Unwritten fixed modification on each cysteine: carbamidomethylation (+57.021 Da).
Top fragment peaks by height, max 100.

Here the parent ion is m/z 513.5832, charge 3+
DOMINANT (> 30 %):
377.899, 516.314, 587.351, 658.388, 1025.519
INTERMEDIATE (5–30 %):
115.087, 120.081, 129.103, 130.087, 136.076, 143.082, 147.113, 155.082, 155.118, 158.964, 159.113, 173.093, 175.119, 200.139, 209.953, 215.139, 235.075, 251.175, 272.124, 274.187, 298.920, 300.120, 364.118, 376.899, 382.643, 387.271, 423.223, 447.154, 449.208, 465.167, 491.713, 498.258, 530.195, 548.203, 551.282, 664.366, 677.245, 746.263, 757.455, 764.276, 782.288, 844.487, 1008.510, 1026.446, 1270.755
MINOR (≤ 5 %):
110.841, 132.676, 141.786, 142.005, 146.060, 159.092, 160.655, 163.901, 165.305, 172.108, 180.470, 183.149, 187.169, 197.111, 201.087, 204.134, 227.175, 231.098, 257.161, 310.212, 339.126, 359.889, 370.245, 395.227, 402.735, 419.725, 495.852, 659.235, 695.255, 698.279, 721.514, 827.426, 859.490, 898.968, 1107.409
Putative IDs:
  M[Oxidation]SETTESVAAEIVR, 99%
Formula: C62H107N17O26S | Calculated mass: 1537.7294 Da | Share of listed intensity explained: 48% | Bonds covered: 11 of 13 | From protein: Nucleotide-binding protein related to universal stress protein UspA (NVIE_019870, A0A060HL67) | Residues: 91-104 | Neutral mass: 1537.728 Da | Order taken from the database: M1-S2, T5-E6
Annotated peaks: 658.388 -> y6, 587.351 -> y5, 516.314 -> y4, 387.271 -> y3, 175.119 -> y1, 764.276 -> b7-H2O, 143.082 -> int(AA), 782.288 -> b7, 235.075 -> b2, 274.187 -> y2, 364.118 -> b3, 844.487 -> y8, 465.167 -> b4, 115.087 -> int(AA-CO), 548.203 -> b5-H2O, 272.124 -> int(AAE), 757.455 -> y7, 173.093 -> int(AE-CO), 677.245 -> b6-H2O, 300.120 -> b3-CH4SO, 447.154 -> b4-H2O, 695.255 -> b6, 201.087 -> int(AE), 231.098 -> int(ET), 370.245 -> y3-NH3, 257.161 -> y2-NH3

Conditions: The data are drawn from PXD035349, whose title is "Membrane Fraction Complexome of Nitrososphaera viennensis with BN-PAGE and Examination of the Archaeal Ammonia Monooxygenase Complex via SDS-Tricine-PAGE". Origin (species): Nitrososphaera viennensis EN76. Conditions of this sample: strain: EN76; material: membrane fraction; medium: freshwater medium with ammonium chloride and pyruvate; setting: continuous bioreactor culture; extract: n-dodecyl-beta-D-maltoside solubilised membrane proteins, gel bands. Protease: trypsin. The instrument was Q Exactive HF. Note that fragments of known charge are reported as if singly charged.